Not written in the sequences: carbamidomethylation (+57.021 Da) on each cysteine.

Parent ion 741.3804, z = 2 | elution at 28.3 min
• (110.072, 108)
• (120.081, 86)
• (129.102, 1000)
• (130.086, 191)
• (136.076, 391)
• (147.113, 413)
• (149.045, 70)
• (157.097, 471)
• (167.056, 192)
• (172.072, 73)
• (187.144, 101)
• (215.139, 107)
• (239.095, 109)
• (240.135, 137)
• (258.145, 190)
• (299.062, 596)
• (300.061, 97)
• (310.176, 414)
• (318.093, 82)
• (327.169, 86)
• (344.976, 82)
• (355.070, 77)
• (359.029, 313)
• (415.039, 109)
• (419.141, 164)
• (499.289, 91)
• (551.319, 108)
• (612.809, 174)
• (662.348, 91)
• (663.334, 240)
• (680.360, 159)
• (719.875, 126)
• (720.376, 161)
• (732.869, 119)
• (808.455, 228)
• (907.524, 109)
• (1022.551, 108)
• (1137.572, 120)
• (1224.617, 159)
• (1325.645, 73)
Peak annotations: 147.113 [y1 +K]; 310.176 [y2 +Y]; 551.319 [y4 +QI]; 680.360 [y5 +E]; 808.455 [y6 +K]; 907.524 [y7 +V]; 1022.551 [y8 +D]; 1137.572 [y9 +D]; 1224.617 [y10 +S]; 612.809 [y10^2+]; 663.334 [y11^2+ +T]; 157.097 [b1 +(carb)-L]; 258.145 [b2 +T]; 130.086 [y1-NH3]; 662.348 [y5-H2O]; 240.135 [b2-H2O]; 327.169 [b3-H2O]; 129.102 [a1]; 732.869 [p-NH3^2+]; 318.093 [internal SDD]; 419.141 [internal TSDD]; 499.289 [internal KEQI]; 136.076 [immonium Y]
Candidate peptides:
1) (carb)-LTSDDVKEQIYK: 90%
Modified residues: carbamylation on the N-terminus | Formula: C64H104N16O24 | Explained intensity: 68% | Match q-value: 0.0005 | From protein: Small ribosomal subunit protein uS15 (Rps13, P62301) | Species: Mus musculus | Observed mass: 1480.746 Da | Stretches of unproven order: Q9-I10

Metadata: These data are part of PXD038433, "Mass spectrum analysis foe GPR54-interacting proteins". Organism: Mus musculus. Anti-Gpr54 co-IP from RAW264.7 whole-cell lysates; on-bead urea/DTT/iodoacetamide, trypsin digestion; nanoLC C18 (15 cm MagicC18) 100 min acetonitrile gradient; Q Exactive data-dependent top-10 MS/MS; Proteome Discoverer label-free search. Peptides were produced with trypsin as the protease. Spectra were recorded on Q Exactive using HCD fragmentation.